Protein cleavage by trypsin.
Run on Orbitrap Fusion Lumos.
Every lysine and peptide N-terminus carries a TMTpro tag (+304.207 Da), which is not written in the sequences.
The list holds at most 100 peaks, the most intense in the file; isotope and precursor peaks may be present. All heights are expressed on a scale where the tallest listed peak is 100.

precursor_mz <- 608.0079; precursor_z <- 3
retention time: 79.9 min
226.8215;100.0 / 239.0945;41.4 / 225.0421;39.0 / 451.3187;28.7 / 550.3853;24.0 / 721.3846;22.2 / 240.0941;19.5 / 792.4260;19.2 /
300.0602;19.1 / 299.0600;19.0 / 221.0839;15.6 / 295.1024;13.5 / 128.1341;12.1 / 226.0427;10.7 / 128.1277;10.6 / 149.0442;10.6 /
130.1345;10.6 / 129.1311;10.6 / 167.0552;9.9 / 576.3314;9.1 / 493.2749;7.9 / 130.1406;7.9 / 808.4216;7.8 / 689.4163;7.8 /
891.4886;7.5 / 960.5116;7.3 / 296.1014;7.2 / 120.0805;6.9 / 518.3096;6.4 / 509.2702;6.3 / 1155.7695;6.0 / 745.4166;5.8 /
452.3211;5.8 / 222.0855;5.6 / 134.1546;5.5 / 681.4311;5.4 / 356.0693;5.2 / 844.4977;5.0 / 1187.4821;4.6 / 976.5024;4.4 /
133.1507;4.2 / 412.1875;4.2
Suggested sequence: GMIN[Deamidated]AVSFM[Oxidation]VK
Estimated probability: 98%
Molecular formula: C69[13C]14H138N14[15N]4O22S2 | Calculated mass: 1821.0026 Da | Precursor mass error: -0.4 ppm | Backbone bonds with an ion: 7 of 10 | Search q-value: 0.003 | Observed mass: 1821.002 Da | Residues the ladder does not order: G1-M2, I3-N4, F8-M9
Annotation: 120.08 imm(F); 128.13 tag reporter; 128.13 tag reporter; 129.13 tag reporter; 130.13 tag reporter; 130.14 tag reporter; 133.15 tag reporter; 134.15 tag reporter; 451.32 y1; 452.32 y1 iso1; 493.27 b2; 550.39 y2; 721.38 b4; 792.43 b5; 844.50 y4; 891.49 b6; 960.51 b7-H2O